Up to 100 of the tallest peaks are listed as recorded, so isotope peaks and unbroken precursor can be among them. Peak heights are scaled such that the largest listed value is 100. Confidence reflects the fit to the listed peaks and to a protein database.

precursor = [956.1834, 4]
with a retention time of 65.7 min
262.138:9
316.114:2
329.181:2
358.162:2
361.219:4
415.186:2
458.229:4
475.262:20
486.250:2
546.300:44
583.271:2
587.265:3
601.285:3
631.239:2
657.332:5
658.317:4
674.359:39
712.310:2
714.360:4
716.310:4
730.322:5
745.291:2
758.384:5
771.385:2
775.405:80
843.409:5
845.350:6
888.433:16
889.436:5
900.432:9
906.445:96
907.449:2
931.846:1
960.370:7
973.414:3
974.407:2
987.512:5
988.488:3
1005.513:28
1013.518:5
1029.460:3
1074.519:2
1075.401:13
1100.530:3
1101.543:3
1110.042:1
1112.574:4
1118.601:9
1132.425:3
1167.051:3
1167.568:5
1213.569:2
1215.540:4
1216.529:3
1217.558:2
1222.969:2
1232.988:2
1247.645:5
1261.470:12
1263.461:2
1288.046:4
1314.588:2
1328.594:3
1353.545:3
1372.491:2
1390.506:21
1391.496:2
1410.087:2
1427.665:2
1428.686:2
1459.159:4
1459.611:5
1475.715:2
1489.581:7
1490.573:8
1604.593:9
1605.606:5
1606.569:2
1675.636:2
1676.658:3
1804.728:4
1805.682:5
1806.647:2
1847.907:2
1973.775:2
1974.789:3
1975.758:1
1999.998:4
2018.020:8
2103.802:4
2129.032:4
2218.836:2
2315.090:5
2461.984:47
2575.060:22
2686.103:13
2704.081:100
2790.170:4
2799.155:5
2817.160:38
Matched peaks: 361.219 [y3], 475.262 [y4], 546.300 [y5], 674.359 [y6], 775.405 [y7], 906.445 [y8], 1005.513 [y9], 1118.601 [y10], 1247.645 [y11], 1847.907 [y16], 2018.020 [y18], 1167.051 [y21(2+)], 329.181 [b3], 458.229 [b4], 587.265 [b5], 716.310 [b6], 845.350 [b7], 960.370 [b8], 1075.401 [b9], 1132.425 [b10], 1261.470 [b11], 631.239 [b11(2+)], 1390.506 [b12], 1489.581 [b13], 745.291 [b13(2+)], 1604.593 [b14], 1675.636 [b15], 2103.802 [b19], 2218.836 [b20], 2461.984 [b22], 2575.060 [b23], 1288.046 [b23(2+)], 2704.081 [b24], 2817.160 [b25], 1216.529 [b33(3+)], 657.332 [y6-NH3], 758.384 [y7-NH3], 888.433 [y8-H2O], 987.512 [y9-H2O], 988.488 [y9-NH3], 1999.998 [y18-H2O], 2129.032 [y19-H2O], 1100.530 [y20-H2O(2+)], 2315.090 [y21-H2O], 1372.491 [b12-H2O], 1222.969 [b22-NH3(2+)], 2686.103 [b24-H2O], 2799.155 [b25-H2O], 316.114 [internal GEE], 358.162 [internal EEV], 889.436 [y8-H2O M+1], 907.449 [y8 M+1], 1490.573 [b13 M+1], 1605.606 [b14 M+1]
Proposed sequence: AKEEEEEDDGEEVDAEGIEDKDIELVMTQANVSR - 99%
Mods: none
Molecular formula: C155H249N41O69S
Calculated mass: 3820.6956 Da
Precursor mass error: +2.3 ppm
Matched intensity: 84%
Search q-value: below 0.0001
Observed mass: 3820.704 Da
Order taken from the database: A1-E3, G17-I18, K21-D22, V32-S33

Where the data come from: The biological material was derived from Sordaria macrospora. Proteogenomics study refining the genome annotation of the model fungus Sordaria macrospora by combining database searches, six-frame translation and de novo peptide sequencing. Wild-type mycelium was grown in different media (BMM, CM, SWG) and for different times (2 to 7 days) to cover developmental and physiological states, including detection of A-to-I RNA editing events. Conditions of this sample: strain: R19027 (wild type); genotype: wild type; genome: PRJNA391581; material: mycelium; time: 7 days; medium: BMM liquid medium; method: trypsin digestion, pH 8. Digest: trypsin.